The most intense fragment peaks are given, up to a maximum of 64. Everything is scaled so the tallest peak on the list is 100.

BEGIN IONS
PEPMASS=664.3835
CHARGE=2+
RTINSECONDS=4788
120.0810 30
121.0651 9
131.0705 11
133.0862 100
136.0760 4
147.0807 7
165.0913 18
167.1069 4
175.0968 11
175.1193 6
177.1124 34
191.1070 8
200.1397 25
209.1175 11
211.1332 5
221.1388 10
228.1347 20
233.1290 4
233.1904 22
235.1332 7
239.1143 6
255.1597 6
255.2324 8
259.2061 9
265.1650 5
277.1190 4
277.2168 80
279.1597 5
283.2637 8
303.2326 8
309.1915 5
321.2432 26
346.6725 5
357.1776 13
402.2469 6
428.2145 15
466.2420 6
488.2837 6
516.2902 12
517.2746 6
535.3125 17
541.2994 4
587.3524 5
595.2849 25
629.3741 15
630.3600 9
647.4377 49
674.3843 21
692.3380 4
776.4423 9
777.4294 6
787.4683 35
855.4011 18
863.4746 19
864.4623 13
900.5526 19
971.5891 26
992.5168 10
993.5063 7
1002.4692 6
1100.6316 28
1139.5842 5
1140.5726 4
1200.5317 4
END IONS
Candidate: NLEAIISVIAER (secure, 99%)
Mods: none
Calculated mass: 1326.7507 Da
Precursor error: +1.3 ppm
Matched intensity: 24%
Bond coverage: 8 of 11
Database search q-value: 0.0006
Source protein: Polyunsaturated fatty acid 5-lipoxygenase (Alox5, Q3TBK8)
Species: Mus musculus
Labelled peaks:
175.1193 y1+ +R
488.2837 y4+ +IAE
587.3524 y5+ +V
674.3843 y6+ +S
787.4683 y7+ +I
900.5526 y8+ +I
971.5891 y9+ +A
1100.6316 y10+ +E
228.1347 b2+ +NL
357.1776 b3+ +E
428.2145 b4+ +A
541.2994 b5+ +I
200.1397 a2+
Likely co-fragmented peptide: THNLEPYFESFINNLR (3+, m/z 665.33): b2+ 239.1143, y3+ 402.2469, b4+ 466.2420, y4+ 516.2902, b5+ 595.2849, y5+ 629.3741, b6+ 692.3380, y6+ 776.4423, b7+ 855.4011, y7+ 863.4746, y8+ 992.5168, b8+ 1002.4692, y9+ 1139.5842

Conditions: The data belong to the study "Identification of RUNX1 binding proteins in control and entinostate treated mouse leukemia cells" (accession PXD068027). organism=Mus musculus. The sample: strain: CM+ leukemia cells (Cbfb+/56M, Mx1-Cre+), mixed C57BL/6;129S background; material: leukemia cells, nuclear lysate; health: acute myeloid leukemia; treatment: entinostat; time: 24 h; extract: anti-RUNX1 immunoprecipitation. Digested with trypsin. Fragment spectra were generated by HCD and measured on Orbitrap Fusion Lumos.